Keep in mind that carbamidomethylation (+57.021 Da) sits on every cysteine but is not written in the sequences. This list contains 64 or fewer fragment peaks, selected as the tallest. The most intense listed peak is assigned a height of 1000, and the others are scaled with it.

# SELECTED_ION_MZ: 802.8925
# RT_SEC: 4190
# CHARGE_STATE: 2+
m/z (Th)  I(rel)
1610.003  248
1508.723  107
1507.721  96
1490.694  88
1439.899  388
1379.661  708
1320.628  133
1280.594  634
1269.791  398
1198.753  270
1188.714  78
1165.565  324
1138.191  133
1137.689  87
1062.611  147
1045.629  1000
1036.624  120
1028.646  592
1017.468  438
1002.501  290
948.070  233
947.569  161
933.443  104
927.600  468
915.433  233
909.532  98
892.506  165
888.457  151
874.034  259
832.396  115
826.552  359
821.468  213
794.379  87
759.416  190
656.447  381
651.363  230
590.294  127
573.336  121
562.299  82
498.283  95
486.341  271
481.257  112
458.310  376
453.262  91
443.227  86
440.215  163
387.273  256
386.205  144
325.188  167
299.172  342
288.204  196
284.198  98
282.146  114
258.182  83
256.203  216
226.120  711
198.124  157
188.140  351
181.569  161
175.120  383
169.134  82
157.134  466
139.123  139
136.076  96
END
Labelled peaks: y1 at 175.120; y2 at 288.204; y4 at 458.310; y5 at 573.336; y6 at 759.416; y7 at 888.457; y8 at 1002.501; y9 at 1165.565; y10 at 1280.594; y11 at 1379.661; y12 at 1507.721; b2 at 226.120; b3 at 325.188; b4 at 440.215; y12-17 at 1490.694; a2 at 198.124; p-17^2 at 794.379; GLL internal at 284.198; imm(Y) at 136.076; y12 13C at 1508.723
Likeliest peptide: PQVDYNEWDGLLR
Confidence in the match: confident
Other candidates: none found
Modified residues: none
Backbone bonds with an ion: 11 of 12
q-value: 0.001
Taxon: Saccharomyces cerevisiae
Measured neutral mass: 1603.770 Da

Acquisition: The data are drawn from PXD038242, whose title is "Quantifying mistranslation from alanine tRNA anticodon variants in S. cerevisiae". Taxonomy: Saccharomyces cerevisiae. Bead-beating lysis, reduction/alkylation, LysC digestion (or Sulfo-NHS acetylation plus trypsin for Lys variants), C18 stage-tip desalting; C18 nanoLC 95-min gradient, Orbitrap Eclipse data-dependent HCD MS/MS. Sample conditions: material: cells; medium: medium lacking leucine and uracil. The proteins underwent trypsin digestion. Acquisition: HCD on Orbitrap Eclipse.